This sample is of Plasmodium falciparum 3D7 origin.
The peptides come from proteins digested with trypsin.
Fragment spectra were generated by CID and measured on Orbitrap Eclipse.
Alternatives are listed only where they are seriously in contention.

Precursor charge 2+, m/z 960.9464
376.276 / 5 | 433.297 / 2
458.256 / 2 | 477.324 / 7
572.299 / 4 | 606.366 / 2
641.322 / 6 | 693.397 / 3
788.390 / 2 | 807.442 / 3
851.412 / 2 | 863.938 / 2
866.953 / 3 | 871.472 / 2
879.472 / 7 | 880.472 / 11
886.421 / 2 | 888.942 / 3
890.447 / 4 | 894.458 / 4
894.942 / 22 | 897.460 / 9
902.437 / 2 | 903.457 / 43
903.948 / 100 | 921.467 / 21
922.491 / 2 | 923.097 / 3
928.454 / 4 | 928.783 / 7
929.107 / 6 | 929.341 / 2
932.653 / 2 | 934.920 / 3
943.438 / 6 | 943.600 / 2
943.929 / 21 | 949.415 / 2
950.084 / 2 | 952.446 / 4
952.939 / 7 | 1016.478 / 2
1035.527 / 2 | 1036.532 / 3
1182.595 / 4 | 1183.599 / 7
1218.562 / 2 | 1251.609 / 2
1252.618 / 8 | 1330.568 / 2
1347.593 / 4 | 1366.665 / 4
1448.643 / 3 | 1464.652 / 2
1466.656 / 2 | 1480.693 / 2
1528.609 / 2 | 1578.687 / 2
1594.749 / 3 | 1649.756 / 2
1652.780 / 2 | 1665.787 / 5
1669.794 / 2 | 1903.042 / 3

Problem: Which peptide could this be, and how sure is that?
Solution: [TMT6plex]-NNNS[Phospho]FNNNSETK[TMT6plex] (very high, 99%)

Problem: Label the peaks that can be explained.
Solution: 376.276: y1; 477.324: y2; 606.366: y3; 693.397: y4; 807.442: y5; 1035.527: y7; 1182.595: y8; 458.256: b2; 572.299: b3; 1251.609: y9-H3PO4; 641.322: b4-H3PO4; 788.390: b5-H3PO4; 902.437: b6-H3PO4; 1016.478: b7-H3PO4

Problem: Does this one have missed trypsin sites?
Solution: None present.

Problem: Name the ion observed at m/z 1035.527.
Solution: For m/z 1035.527, the assignment is y7: the last 7 residues (NNNSETK), charge 1+.